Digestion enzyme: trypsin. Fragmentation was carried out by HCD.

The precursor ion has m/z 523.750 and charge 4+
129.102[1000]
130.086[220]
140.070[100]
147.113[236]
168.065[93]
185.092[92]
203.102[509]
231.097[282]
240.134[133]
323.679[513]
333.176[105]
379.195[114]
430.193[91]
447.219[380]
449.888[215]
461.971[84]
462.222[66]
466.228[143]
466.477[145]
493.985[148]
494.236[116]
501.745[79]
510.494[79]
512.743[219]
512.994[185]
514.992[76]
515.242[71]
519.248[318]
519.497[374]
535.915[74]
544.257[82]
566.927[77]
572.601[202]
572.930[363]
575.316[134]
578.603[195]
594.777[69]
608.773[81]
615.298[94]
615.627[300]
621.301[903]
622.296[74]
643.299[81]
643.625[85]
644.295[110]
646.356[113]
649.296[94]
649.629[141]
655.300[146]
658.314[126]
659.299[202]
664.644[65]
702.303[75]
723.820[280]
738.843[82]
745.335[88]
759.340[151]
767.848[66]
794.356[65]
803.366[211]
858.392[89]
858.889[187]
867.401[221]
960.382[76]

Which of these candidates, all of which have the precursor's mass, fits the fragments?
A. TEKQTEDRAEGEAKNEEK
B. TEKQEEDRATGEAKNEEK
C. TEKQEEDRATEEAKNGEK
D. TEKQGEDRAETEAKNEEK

C (TEKQEEDRATEEAKNGEK).

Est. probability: 99%
What each peak is:
- y1-H2O, 129.102
- y1-NH3, 130.086
- y1, 147.113
- a2, 203.102
- b2, 231.097
- y6 2+, 323.679
- y3, 333.176
- y7-H2O 2+, 379.195
- y4-NH3, 430.193
- y4, 447.219
- y12 3+, 449.888
- y16 4+, 466.228
- y16 4+ iso1, 466.477
- y9-H2O 2+, 494.236
- int(EKQE), 515.242
- p-H2O 4+, 519.248
- p-NH3 4+, 519.497
- y14 3+, 535.915
- b9 2+, 544.257
- y5, 575.316
- y15 3+, 578.603
- b10 2+, 594.777
- y16 3+, 621.301
- y6, 646.356
- b17 3+, 649.296
- b17 3+ iso1, 649.629
- b11 2+, 659.299
- b12 2+, 723.820
- y13 2+, 738.843
- b6, 745.335
- b13 2+, 759.340
- y14 2+, 803.366
- y15-H2O 2+, 858.392
- y15-NH3 2+, 858.889
- y15 2+, 867.401